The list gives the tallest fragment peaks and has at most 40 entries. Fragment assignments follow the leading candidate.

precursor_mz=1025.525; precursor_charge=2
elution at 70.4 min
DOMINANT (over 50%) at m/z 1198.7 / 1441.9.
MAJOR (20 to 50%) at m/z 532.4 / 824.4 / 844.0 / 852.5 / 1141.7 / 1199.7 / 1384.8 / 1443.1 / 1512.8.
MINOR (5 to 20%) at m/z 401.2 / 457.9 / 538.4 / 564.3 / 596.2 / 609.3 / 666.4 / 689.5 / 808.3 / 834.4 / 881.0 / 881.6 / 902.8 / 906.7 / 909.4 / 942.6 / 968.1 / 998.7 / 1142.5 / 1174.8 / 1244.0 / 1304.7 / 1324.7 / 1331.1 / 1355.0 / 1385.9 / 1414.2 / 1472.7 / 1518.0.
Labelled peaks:
401.2: y3
538.4: b5
609.3: b6
666.4: b7
824.4: a8
834.4: b8-18
852.5: b8
902.8: y17^2
909.4: b9
1141.7: y10
1198.7: y11
1199.7: y11 isotope
1304.7: b13
1384.8: y12
1385.9: y12 isotope
1441.9: y13
1443.1: y13 isotope
1512.8: y14
Call: VFAGYAGWGPGQLESEIIR
Estimated probability: 0.90
PTMs: none
Matched intensity: 64%
Measured neutral mass: 2049.035 Da

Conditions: Species of origin: Cutibacterium granulosum DSM 20700. Enzyme used for proteolysis: trypsin. Instrument = Orbitrap Fusion Lumos; fragmentation = CID. Fragments were measured at unit resolution, so match them within 0.5 m/z.